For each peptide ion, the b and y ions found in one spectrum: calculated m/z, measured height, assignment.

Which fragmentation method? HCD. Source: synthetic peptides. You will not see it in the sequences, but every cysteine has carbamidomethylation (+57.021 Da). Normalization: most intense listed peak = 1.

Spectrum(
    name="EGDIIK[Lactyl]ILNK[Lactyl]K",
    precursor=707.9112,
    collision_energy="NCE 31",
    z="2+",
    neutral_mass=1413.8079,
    mzs=[887.556, 302.098, 574.356, 461.272, 1000.640, 147.113, 687.440, 347.229, 415.182, 728.383, 528.266, 187.071, 1113.724, 1228.751, 841.467, 500.824, 634.858, 557.366],
    intensities=[1.00, 0.70, 0.65, 0.56, 0.53, 0.47, 0.46, 0.43, 0.39, 0.18, 0.16, 0.12, 0.06, 0.05, 0.04, 0.02, 0.01, 0.01],
    annotation=["y6", "b3", "y4", "y3", "y7", "y1", "y5", "y2", "b4", "b6", "b5", "b2", "y8", "y9", "b7", "y7++", "b10++", "y8++"]
)

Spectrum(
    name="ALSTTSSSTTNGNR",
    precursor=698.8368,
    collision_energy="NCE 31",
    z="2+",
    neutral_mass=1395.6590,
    mzs=[923.418, 185.128, 1024.465, 836.386, 836.400, 1212.545, 749.354, 662.322, 1125.513, 175.119, 561.274, 272.160, 346.183, 663.318, 460.226, 1108.512, 289.162, 512.736, 474.256, 373.208, 735.352, 1222.555, 418.696, 375.180, 606.776, 648.320, 563.260, 1325.629, 1051.490],
    intensities=[1.00, 0.71, 0.62, 0.55, 0.55, 0.50, 0.45, 0.30, 0.28, 0.26, 0.21, 0.18, 0.11, 0.11, 0.10, 0.03, 0.03, 0.02, 0.01, 0.01, 0.01, 0.01, 0.01, 0.01, 0.01, 0.01, 0.01, 0.01, 0.01],
    annotation=["y9", "b2", "y10", "y8", "b9", "y12", "y7", "y6", "y11", "y1", "y5", "b3", "y3", "y13++", "y4", "b12", "y2", "y10++", "b5", "b4", "b8", "b13", "y8++", "y7++", "y12++", "b7", "y11++", "y13", "b11"]
)

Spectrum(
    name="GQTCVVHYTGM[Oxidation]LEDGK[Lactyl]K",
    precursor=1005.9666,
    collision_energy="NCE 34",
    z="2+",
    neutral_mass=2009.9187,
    mzs=[977.456, 1046.472, 913.427, 347.229, 404.250, 147.113, 1103.494, 519.277, 746.832, 552.251, 186.087, 804.345, 287.135],
    intensities=[1.00, 0.99, 0.76, 0.44, 0.35, 0.31, 0.28, 0.16, 0.15, 0.14, 0.13, 0.10, 0.09],
    annotation=["y16++", "b9", "y15++", "y2", "y3", "y1", "b10", "y4", "b13++", "b10++", "b2", "b14++", "b3"]
)

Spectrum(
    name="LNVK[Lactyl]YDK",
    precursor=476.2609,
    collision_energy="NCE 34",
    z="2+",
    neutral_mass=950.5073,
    mzs=[625.319, 724.388, 425.203, 838.430, 228.134, 147.113, 262.140, 327.203, 362.697],
    intensities=[1.00, 0.94, 0.92, 0.92, 0.73, 0.54, 0.41, 0.10, 0.08],
    annotation=["y4", "y5", "y3", "y6", "b2", "y1", "y2", "b3", "y5++"]
)

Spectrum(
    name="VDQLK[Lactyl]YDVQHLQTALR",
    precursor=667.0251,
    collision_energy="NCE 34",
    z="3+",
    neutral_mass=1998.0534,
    mzs=[838.489, 672.357, 701.430, 772.415, 588.346, 343.161, 966.548, 1343.707, 1180.643, 590.825, 175.119, 215.103, 460.288, 419.748, 950.500, 1065.616, 828.957, 533.312, 359.240, 456.245, 1543.823, 288.203, 483.778, 819.425, 892.986, 410.216],
    intensities=[1.00, 0.86, 0.77, 0.75, 0.68, 0.66, 0.60, 0.50, 0.44, 0.41, 0.39, 0.35, 0.29, 0.29, 0.28, 0.26, 0.26, 0.20, 0.12, 0.11, 0.08, 0.08, 0.05, 0.04, 0.04, 0.02],
    annotation=["y7", "y11++", "y6", "y12++", "y5", "b3", "y8", "y11", "y10", "y10++", "y1", "b2", "y4", "y7++", "y15++", "y9", "y13++", "y9++", "y3", "b4", "y12", "y2", "y8++", "b6", "y14++", "b6++"]
)

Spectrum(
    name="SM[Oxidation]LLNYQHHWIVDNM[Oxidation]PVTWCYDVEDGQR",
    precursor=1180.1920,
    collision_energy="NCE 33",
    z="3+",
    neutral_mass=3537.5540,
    mzs=[360.199, 235.075, 981.427, 348.159, 703.337, 175.119, 884.417, 475.226, 818.364, 720.348, 663.806, 604.269, 769.882],
    intensities=[1.00, 0.49, 0.41, 0.40, 0.40, 0.38, 0.21, 0.16, 0.15, 0.15, 0.14, 0.13, 0.10],
    annotation=["y3", "b2", "y8", "b3", "y6", "y1", "b14++", "y4", "y7", "b11++", "b10++", "y5", "b12++"]
)

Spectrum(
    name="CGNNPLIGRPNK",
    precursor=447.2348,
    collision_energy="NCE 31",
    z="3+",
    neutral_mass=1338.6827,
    mzs=[684.415, 447.780, 446.145, 571.331, 332.102, 543.198, 147.113, 342.711, 218.059, 590.333, 286.169, 797.499, 656.282, 358.208, 131.081, 894.552, 504.801, 399.253, 561.823, 597.296, 179.608, 826.388],
    intensities=[1.00, 0.77, 0.61, 0.50, 0.22, 0.21, 0.19, 0.12, 0.10, 0.10, 0.08, 0.07, 0.05, 0.05, 0.04, 0.04, 0.04, 0.03, 0.03, 0.01, 0.01, 0.01],
    annotation=["y6", "y8++", "b4", "y5", "b3", "b5", "y1", "y6++", "b2", "y11++", "y5++", "y7", "b6", "y3", "y2++", "y8", "y9++", "y7++", "y10++", "b11++", "y3++", "b8"]
)

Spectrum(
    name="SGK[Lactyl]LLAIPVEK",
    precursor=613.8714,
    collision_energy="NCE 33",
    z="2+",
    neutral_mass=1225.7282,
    mzs=[472.277, 345.177, 769.482, 882.566, 656.398, 585.361, 276.155, 458.261, 147.113, 642.382, 571.345, 375.224, 145.061, 755.466, 541.845, 1082.682, 385.245],
    intensities=[1.00, 0.85, 0.38, 0.28, 0.24, 0.15, 0.14, 0.13, 0.05, 0.05, 0.04, 0.03, 0.02, 0.01, 0.01, 0.01, 0.01],
    annotation=["y4", "b3", "y7", "y8", "y6", "y5", "y2", "b4", "y1", "b6", "b5", "y3", "b2", "b7", "y9++", "y9", "y7++"]
)

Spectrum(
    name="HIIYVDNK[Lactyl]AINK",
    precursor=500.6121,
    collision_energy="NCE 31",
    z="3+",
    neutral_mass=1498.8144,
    mzs=[527.298, 445.277, 364.234, 261.156, 147.113, 528.280, 251.150, 374.240, 874.463, 759.436, 645.393, 626.366, 855.436, 741.393, 371.200, 973.531, 563.798, 1126.589, 1055.552, 428.222],
    intensities=[1.00, 0.89, 0.83, 0.78, 0.77, 0.69, 0.61, 0.49, 0.37, 0.30, 0.28, 0.26, 0.23, 0.22, 0.11, 0.03, 0.02, 0.02, 0.02, 0.01],
    annotation=["b4", "y4", "b3", "y2", "y1", "b8++", "b2", "y3", "y7", "y6", "y5", "b5", "b7", "b6", "b6++", "y8", "b9++", "b9", "b8", "b7++"]
)

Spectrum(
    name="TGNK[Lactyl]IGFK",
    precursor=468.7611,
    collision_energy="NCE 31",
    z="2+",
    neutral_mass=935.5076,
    mzs=[147.113, 351.203, 835.467, 778.446, 159.076, 464.287, 664.403, 418.237, 473.235, 643.341, 273.119, 389.727, 332.705],
    intensities=[1.00, 0.86, 0.56, 0.56, 0.52, 0.39, 0.31, 0.29, 0.24, 0.05, 0.04, 0.02, 0.02],
    annotation=["y1", "y3", "y7", "y6", "b2", "y4", "y5", "y7++", "b4", "b6", "b3", "y6++", "y5++"]
)

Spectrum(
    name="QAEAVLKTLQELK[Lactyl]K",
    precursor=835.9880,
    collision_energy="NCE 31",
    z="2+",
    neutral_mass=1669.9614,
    mzs=[329.146, 400.183, 1271.793, 147.113, 1342.830, 200.103, 636.400, 1471.873, 499.251, 347.229, 736.440, 606.335, 612.335, 589.356, 466.277],
    intensities=[1.00, 0.73, 0.54, 0.54, 0.36, 0.28, 0.10, 0.07, 0.06, 0.04, 0.02, 0.02, 0.01, 0.01, 0.01],
    annotation=["b3", "b4", "y10", "y1", "y11", "b2", "y10++", "y12", "b5", "y2", "y12++", "b11++", "b6", "y4", "y7++"]
)

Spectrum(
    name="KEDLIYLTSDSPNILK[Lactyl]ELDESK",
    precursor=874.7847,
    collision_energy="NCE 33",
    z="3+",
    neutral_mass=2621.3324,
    mzs=[1033.541, 920.457, 147.113, 720.341, 599.340, 258.145, 762.403, 679.364, 1476.722, 1357.721, 591.298, 1265.626, 234.145, 1178.594, 363.187, 1063.567, 976.535, 478.214, 373.172],
    intensities=[1.00, 0.54, 0.51, 0.46, 0.42, 0.34, 0.33, 0.30, 0.27, 0.27, 0.25, 0.25, 0.25, 0.22, 0.22, 0.18, 0.16, 0.16, 0.14],
    annotation=["y8", "y7", "y1", "y6", "b5", "b2", "b6", "y11++", "b13", "y11", "y5", "b11", "y2", "b10", "y3", "b9", "b8", "y4", "b3"]
)

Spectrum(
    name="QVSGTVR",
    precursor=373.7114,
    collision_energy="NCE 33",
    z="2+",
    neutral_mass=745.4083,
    mzs=[175.119, 375.235, 274.187, 228.134, 432.257],
    intensities=[1.00, 0.27, 0.09, 0.03, 0.01],
    annotation=["y1", "y3", "y2", "b2", "y4"]
)

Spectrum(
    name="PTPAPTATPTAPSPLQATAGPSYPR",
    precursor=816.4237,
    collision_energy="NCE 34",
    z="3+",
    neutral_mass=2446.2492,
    mzs=[676.341, 848.426, 919.463, 747.378, 1047.522, 619.320, 175.119, 199.108, 367.198, 1441.743, 272.172, 737.383, 1257.659, 1190.605, 1006.520, 721.375, 636.335, 1160.606, 629.333, 1344.691, 296.160, 1400.742, 565.298],
    intensities=[1.00, 0.76, 0.73, 0.56, 0.46, 0.37, 0.33, 0.32, 0.31, 0.29, 0.26, 0.26, 0.19, 0.18, 0.18, 0.15, 0.14, 0.13, 0.13, 0.10, 0.08, 0.08, 0.05],
    annotation=["y6", "y8", "y9", "y7", "y10", "y5", "y1", "b2", "b4", "y14", "y2", "b8", "y12", "b13", "b11", "y14++", "b7", "y11", "y12++", "y13", "b3", "b15", "b6"]
)